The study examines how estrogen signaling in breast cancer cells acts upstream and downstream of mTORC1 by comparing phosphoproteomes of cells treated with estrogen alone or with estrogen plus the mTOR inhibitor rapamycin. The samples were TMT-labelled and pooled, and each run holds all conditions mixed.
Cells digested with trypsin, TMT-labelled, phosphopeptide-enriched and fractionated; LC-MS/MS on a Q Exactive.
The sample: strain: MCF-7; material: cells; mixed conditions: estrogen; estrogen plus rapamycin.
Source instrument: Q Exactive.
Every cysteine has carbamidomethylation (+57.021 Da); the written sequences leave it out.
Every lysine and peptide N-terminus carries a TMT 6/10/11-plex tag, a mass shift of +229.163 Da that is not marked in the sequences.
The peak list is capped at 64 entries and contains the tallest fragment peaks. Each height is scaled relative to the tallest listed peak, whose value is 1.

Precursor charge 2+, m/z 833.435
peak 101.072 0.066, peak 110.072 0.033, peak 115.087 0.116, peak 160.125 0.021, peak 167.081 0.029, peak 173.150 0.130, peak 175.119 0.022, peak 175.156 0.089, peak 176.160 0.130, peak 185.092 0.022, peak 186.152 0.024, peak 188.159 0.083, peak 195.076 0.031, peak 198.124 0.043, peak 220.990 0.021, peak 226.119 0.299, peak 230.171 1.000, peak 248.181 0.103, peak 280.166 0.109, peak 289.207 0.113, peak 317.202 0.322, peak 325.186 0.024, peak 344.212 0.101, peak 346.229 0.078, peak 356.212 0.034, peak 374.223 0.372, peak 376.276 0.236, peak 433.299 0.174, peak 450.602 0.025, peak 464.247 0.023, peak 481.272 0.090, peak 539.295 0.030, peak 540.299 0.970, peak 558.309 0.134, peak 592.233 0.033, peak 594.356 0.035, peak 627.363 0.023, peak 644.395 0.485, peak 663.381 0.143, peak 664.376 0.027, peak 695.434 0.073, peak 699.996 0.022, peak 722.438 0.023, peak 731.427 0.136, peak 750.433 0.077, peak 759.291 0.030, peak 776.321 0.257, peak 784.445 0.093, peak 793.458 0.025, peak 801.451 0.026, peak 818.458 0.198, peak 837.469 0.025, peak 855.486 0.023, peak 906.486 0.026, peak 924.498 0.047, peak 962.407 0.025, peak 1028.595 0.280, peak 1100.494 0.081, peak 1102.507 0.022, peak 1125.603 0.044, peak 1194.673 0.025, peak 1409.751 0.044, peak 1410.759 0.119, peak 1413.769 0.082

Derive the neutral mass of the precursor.
First m/z − 1.00728, then × 2: 1664.855 Da.

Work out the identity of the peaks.
376.276: y1 +K, 433.299: y2 +G, 644.395: y4 +PN, 731.427: y5 +S, 818.458: y6 +S, 1028.595: y8 +PL, 317.202: b1 +S, 374.223: b2 +G, 627.363: y4-NH3, 1194.673: y10-H3PO4, 356.212: b2-H2O, 540.299: b4-H3PO4, 750.433: b6-H3PO4, 837.469: b7-H3PO4, 924.498: b8-H3PO4, 289.207: a1, 346.229: a2, 784.445: precursor-H3PO4++, 167.081: internal SP-H2O, 185.092: internal SP, 230.171: whole tag

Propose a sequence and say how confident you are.
SGPS(ph)PLSSPNGK, very strong

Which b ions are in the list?
b1 and b2.